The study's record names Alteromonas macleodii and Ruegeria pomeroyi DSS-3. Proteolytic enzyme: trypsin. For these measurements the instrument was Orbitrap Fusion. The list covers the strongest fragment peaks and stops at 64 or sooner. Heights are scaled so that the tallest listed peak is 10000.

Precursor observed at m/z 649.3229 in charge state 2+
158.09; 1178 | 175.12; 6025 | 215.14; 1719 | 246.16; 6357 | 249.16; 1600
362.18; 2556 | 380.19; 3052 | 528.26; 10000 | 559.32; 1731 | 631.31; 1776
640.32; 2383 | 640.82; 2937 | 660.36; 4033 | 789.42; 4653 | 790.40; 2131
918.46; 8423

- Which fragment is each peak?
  [(528.26, "y_9++"), (918.46, "y_8"), (246.16, "y_2"), (175.12, "y_1"), (789.42, "y_7"), (660.36, "y_6"), (380.19, "b_3"), (640.82, "p-NH3++"), (362.18, "b_3-H2O"), (640.32, "p-H2O++"), (559.32, "y_5"), (215.14, "a_2"), (158.09, "y_1-NH3")]

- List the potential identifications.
  ELHEETAIEAR (very high, 99%)